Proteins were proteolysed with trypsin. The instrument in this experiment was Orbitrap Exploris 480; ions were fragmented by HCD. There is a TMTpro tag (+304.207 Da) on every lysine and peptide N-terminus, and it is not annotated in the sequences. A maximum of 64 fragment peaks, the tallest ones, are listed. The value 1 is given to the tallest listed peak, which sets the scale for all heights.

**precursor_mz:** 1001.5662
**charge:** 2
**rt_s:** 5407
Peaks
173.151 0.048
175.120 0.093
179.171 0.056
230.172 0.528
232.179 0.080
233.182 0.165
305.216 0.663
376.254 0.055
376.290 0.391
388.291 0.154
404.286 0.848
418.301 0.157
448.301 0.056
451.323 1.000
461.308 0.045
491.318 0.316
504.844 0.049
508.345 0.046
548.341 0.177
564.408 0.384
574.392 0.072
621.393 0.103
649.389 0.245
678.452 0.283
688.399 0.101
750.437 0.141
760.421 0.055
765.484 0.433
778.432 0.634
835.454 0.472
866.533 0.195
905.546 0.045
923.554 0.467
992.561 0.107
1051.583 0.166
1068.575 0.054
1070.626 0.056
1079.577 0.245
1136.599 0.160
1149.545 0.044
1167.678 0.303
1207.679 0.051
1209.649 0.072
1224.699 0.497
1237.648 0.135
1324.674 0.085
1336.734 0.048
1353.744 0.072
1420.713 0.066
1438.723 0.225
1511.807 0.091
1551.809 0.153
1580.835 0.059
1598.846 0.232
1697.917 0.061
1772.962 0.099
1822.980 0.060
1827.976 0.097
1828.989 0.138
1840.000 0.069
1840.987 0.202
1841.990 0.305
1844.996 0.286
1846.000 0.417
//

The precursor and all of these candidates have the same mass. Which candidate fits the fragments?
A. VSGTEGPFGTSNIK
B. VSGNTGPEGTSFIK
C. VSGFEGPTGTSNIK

Answer: A (VSGTEGPFGTSNIK). Ion types: b and y; matched: 24 for A, 9 for B and 17 for C.

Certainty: 0.99
Ions assigned: 305.216 tag ion; 376.290 a1; 404.286 b1; 451.323 y1; 491.318 b2; 548.341 b3; 564.408 y2; 621.393 a4; 649.389 b4; 678.452 y3; 750.437 a5; 760.421 b5-H2O; 765.484 y4; 778.432 b5; 835.454 b6; 866.533 y5; 905.546 y6-H2O; 923.554 y6; 992.561 prec-H2O^2; 1051.583 a8; 1070.626 y7; 1079.577 b8; 1136.599 b9; 1167.678 y8; 1207.679 y9-NH3; 1209.649 a10; 1224.699 y9; 1237.648 b10; 1324.674 b11; 1353.744 y10; 1420.713 b12-H2O; 1438.723 b12; 1511.807 y12; 1551.809 b13; 1580.835 y13-H2O; 1598.846 y13